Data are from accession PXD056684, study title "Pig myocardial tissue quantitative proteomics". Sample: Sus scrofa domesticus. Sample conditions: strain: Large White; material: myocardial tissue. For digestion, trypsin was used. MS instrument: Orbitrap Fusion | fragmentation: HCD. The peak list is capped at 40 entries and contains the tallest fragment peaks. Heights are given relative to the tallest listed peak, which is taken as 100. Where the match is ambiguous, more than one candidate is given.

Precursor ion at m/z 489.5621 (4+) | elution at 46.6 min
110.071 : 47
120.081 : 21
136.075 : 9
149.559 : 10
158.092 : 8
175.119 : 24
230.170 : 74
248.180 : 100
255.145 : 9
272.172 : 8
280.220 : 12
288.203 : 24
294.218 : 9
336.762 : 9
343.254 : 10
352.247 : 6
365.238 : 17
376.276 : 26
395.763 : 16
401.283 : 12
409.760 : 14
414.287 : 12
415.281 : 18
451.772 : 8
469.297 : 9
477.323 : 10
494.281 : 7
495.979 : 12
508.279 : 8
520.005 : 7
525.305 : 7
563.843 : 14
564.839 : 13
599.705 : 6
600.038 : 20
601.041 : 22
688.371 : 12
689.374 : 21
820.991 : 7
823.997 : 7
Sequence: [TMT6plex]-K[TMT6plex]LEPSDK[TMT6plex]VVPR (99%)
Precursor error: +0.5 ppm
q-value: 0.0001
Measured neutral mass: 1954.219 Da
Peak assignments: 175.12 is y(1) | 272.17 is y(2) | 414.29 is y(5)(2+) | 563.84 is y(8)(2+) | 294.22 is b(1)(2+) | 415.28 is b(3)(2+) | 564.84 is b(6)(2+) | 495.98 is b(7)(3+) | 158.09 is y(1)-NH3 | 255.15 is y(2)-NH3 | 230.17 is cleaved tag